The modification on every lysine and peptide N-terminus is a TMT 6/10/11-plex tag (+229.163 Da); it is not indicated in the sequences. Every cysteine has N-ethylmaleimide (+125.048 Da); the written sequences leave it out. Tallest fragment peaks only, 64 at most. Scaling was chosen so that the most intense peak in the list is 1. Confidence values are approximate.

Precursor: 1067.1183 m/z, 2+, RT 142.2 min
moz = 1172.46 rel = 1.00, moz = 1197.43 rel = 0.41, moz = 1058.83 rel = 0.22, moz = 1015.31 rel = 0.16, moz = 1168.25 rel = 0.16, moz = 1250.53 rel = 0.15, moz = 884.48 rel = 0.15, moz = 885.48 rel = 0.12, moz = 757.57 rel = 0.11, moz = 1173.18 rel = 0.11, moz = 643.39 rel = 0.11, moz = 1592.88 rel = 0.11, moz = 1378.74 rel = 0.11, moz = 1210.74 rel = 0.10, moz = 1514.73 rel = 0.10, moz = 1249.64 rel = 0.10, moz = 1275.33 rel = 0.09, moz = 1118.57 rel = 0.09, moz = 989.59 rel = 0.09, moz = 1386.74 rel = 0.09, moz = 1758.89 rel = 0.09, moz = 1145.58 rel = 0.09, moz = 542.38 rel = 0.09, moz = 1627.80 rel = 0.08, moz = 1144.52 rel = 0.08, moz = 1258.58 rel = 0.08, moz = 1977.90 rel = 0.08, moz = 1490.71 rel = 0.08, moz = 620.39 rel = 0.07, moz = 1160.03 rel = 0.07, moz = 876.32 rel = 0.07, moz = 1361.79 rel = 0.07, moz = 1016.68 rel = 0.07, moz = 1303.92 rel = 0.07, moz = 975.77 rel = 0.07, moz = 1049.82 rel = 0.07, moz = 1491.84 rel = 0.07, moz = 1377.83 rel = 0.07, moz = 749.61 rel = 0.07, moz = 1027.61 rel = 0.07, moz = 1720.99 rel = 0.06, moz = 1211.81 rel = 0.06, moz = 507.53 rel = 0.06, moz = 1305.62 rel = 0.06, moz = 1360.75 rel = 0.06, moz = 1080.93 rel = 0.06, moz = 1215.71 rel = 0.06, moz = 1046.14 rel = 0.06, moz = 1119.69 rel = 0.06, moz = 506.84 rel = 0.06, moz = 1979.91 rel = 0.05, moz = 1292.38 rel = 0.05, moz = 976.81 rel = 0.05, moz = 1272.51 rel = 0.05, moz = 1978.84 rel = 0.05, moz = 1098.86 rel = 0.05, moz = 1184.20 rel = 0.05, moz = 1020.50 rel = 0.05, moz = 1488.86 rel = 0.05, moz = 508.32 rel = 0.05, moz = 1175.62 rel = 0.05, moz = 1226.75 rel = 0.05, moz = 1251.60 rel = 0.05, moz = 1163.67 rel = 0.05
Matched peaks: 542.38 [b3] | 620.39 [y3] | 643.39 [b4] | 884.48 [b6] | 989.59 [y6] | 1058.83 [parent-NH3++] | 1118.57 [y7] | 1119.69 [y7 iso1] | 1144.52 [b8] | 1249.64 [y8] | 1360.75 [y9-NH3] | 1377.83 [y9] | 1490.71 [y10] | 1491.84 [y10 iso1]
Proposed sequence: AIQTLQMELQQIMK
Confidence in the match: 99%
Mods: only the fixed ones
Elemental formula: C88[13C]8H167N21[15N]2O26S2
Calculated mass: 2132.2103 Da
Error: +5.5 ppm
Matched intensity: 21%
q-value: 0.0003
Protein match: Glutamine--fructose-6-phosphate aminotransferase [isomerizing] 2 (Gfpt2, Q9Z2Z9)
Species: Mus musculus
Observed mass: 2132.222 Da

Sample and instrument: Material from Mus musculus was analysed. Cleavage enzyme: trypsin. Instrument used: LTQ Orbitrap Velos. Fragmentation used: CID. Fragment m/z values are accurate only to about 0.5.